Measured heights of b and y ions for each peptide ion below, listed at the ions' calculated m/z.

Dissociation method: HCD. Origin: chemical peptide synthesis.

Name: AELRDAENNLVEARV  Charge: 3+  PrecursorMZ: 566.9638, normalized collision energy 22
201.087	40	b2
274.187	10	y2
287.171	70	y5(2+)
343.713	30	y6(2+)
345.224	100	y3
393.193	10	b7(2+)
400.735	20	y7(2+)
450.215	50	b8(2+)
457.756	20	y8(2+)
474.267	629	y4
507.236	559	b9(2+)
563.778	450	b10(2+)
573.336	999	y5
585.299	10	b5
613.312	60	b11(2+)
656.336	10	b6
686.420	100	y6
749.902	30	y13(2+)
785.379	60	b7
800.462	20	y7
899.422	60	b8
1013.465	200	b9
1126.549	50	b10

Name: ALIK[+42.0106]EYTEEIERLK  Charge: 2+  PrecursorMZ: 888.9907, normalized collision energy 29
147.113	70	y1
185.128	320	b2
260.197	40	y2
298.213	190	b3
416.298	270	y3
468.318	250	b4
545.341	150	y4
597.361	220	b5
658.425	200	y5
740.388	899	y11(2+)
759.396	170	b12(2+)
760.424	50	b6
787.467	300	y6
796.930	989	y12(2+)
853.472	190	y13(2+)
861.472	60	b7
916.510	260	y7
1017.557	579	y8
1119.557	40	b9
1180.621	839	y9
1309.663	999	y10
1479.769	569	y11
1592.853	180	y12
1630.869	40	b13

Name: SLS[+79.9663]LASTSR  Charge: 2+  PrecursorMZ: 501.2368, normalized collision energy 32
175.119	60	y1
201.123	60	b2
262.151	20	y2
363.199	140	y3
368.122	70	b3
450.231	400	y4
521.268	999	y5
634.352	310	y6

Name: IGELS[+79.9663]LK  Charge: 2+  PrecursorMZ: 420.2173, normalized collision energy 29
147.113	190	y1
171.113	300	b2
260.197	170	y2
300.155	60	b3
427.195	40	y3
540.279	40	y4
669.322	40	y5
726.343	999	y6

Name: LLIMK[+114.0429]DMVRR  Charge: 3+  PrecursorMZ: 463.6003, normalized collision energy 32
175.119	110	y1
227.175	110	b2
281.168	40	y4(2+)
459.751	80	y6(2+)
525.271	310	y7(2+)
561.329	60	y4
581.813	999	y8(2+)
638.355	400	y9(2+)
676.356	10	y5
918.494	10	y6

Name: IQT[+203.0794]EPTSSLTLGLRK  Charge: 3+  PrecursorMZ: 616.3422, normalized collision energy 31
242.150	809	b2
303.214	40	y2
473.319	160	y4
487.803	10	y9(2+)
538.327	10	y10(2+)
586.404	80	y5
586.854	919	y11(2+)
651.375	140	y12(2+)
687.451	120	y6
800.535	40	y7
803.438	170	y13(2+)
867.468	30	y14(2+)
887.567	60	y8
974.599	80	y9
1075.647	50	y10
1172.700	999	y11
1301.742	140	y12

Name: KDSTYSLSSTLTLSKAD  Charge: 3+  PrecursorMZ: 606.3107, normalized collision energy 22
134.045	140	y1
205.082	120	y2
317.674	100	y6(2+)
333.177	150	y3
374.216	70	y7(2+)
398.198	30	b7(2+)
420.209	380	y4
424.740	40	y8(2+)
441.714	110	b8(2+)
468.256	20	y9(2+)
533.293	410	y5
535.754	50	b10(2+)
592.296	70	b11(2+)
595.272	50	b5
634.341	999	y6
642.820	180	b12(2+)
682.304	100	b6
699.362	20	b13(2+)
742.878	30	b14(2+)
747.425	210	y7
795.388	120	b7
806.925	40	b15(2+)
842.444	170	b16(2+)
848.472	60	y8
882.420	90	b8
935.504	50	y9
969.452	60	b9
1022.536	40	y10
1070.500	180	b10
1183.584	60	b11
1284.632	20	b12
1397.716	20	b13
1484.748	10	b14

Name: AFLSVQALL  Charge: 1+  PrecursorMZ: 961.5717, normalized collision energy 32
219.113	999	b2
245.186	356	y2
332.197	766	b3
419.229	506	b4
444.282	233	y4
518.297	205	b5
646.356	370	b6
717.393	616	b7

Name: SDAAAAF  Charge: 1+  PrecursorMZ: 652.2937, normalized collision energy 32
166.086	150	y1
203.066	180	b2
237.123	140	y2
274.103	999	b3
308.160	40	y3
345.140	719	b4
416.178	490	b5
487.215	70	b6

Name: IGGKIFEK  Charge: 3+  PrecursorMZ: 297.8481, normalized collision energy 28
147.113	859	y1
171.113	30	b2
276.155	470	y2
332.705	170	y5(2+)
356.229	549	b4
361.216	310	y6(2+)
389.727	859	y7(2+)
423.224	919	y3
536.308	999	y4
664.403	130	y5
721.424	30	y6

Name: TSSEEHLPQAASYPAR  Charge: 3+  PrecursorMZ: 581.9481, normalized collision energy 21
172.108	10	y3(2+)
175.119	10	y1
189.087	320	b2
253.640	10	y4(2+)
297.156	50	y5(2+)
332.674	50	y6(2+)
343.209	270	y3
368.193	40	y7(2+)
392.677	10	b7(2+)
405.162	10	b4
441.204	10	b8(2+)
480.749	310	y9(2+)
505.233	260	b9(2+)
506.272	210	y4
537.291	30	y10(2+)
540.751	370	b10(2+)
576.270	819	b11(2+)
593.304	719	y5
605.820	40	y11(2+)
619.786	100	b12(2+)
664.341	400	y6
670.341	50	y12(2+)
671.263	10	b6
734.863	70	y13(2+)
735.378	360	y7
778.379	999	y14(2+)
784.347	150	b7
821.895	150	y15(2+)
863.437	40	y8
881.400	10	b8
960.490	100	y9
1009.458	50	b9
1080.496	50	b10

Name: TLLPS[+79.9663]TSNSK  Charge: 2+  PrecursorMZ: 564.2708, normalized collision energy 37
147.113	180	y1
215.139	999	b2
234.145	150	y2
348.188	100	y3
400.663	400	y7(2+)
435.220	100	y4
536.267	140	y5
800.319	30	y7

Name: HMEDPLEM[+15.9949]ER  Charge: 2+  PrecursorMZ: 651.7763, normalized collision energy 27
175.119	120	y1
269.107	999	b2
304.162	20	y2
395.692	10	y6(2+)
398.149	130	b3
451.197	60	y3
513.176	779	b4
580.240	30	y4
583.247	40	y9(2+)
693.324	30	y5
723.313	40	b6
790.376	919	y6
852.356	50	b7
905.403	230	y7
999.391	20	b8
1034.446	779	y8
1128.434	20	b9
1165.486	500	y9